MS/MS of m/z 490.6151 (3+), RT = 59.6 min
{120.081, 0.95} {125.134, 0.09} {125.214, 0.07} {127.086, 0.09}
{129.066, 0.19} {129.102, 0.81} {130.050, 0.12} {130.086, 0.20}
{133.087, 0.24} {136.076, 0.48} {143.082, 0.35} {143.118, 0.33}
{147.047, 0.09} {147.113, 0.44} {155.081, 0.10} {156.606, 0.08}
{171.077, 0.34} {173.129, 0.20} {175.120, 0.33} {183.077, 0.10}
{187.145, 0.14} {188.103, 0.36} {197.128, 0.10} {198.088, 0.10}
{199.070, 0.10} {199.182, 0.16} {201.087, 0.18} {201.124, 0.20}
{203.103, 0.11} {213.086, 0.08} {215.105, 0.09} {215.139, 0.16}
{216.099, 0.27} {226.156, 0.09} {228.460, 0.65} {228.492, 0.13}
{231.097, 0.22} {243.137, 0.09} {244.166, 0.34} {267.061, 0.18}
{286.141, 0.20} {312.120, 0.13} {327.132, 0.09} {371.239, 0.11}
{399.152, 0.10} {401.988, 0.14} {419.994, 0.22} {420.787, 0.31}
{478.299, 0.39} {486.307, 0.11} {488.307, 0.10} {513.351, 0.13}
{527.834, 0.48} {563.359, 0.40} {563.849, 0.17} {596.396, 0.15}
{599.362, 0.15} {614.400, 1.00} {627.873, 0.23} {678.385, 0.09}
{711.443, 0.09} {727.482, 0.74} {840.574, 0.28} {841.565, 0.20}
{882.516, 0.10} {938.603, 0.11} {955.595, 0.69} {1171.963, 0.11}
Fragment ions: 147.113 is y(1); 244.166 is y(2); 513.351 is y(4); 614.400 is y(5); 727.482 is y(6); 840.574 is y(7); 420.787 is y(7)++; 955.595 is y(8); 478.299 is y(8)++; 527.834 is y(9)++; 563.359 is y(10)++; 627.873 is y(11)++; 216.099 is b(2); 129.102 is y(1)-H2O; 130.086 is y(1)-NH3; 226.156 is y(2)-H2O; 596.396 is y(5)-H2O; 198.088 is b(2)-H2O; 199.070 is b(2)-NH3; 327.132 is b(3)-H2O; 399.152 is b(4)-NH3; 188.103 is a(2); 183.077 is internal-EA-H2O; 187.145 is internal-IT-CO; 197.128 is internal-IT-H2O; 201.087 is internal-EA; 203.103 is internal-TE-CO; 213.086 is internal-TE-H2O; 215.139 is internal-IT; 231.097 is internal-TE; 286.141 is internal-AVD; 371.239 is internal-ITR
Leading candidate: NTEAVDLITRLPK
Assignment confidence: near certain
Runners-up: none found
Mods: none
Calculated monoisotopic mass: 1468.8249 Da
Precursor mass error: -1.0 ppm
Matched intensity: 56%
Bond coverage: 10 of 12
Source protein: Large ribosomal subunit protein bL27m (MRPL27, Q9P0M9)
Location: 110-122
Taxon: Homo sapiens
Measured neutral mass: 1468.823 Da
Order not shown by the fragments: N1-T2, R10-L11

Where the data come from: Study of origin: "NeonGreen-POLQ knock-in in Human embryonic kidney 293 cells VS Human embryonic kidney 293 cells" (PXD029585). The sample under study is from Homo sapiens. Experimental condition: strain: HEK-293T; material: nuclear extract; extract: mNeonGreen-Trap immunoprecipitation. The proteins were cleaved with trypsin. The mass spectrometer used was Orbitrap Exploris 480, with HCD as the fragmentation method.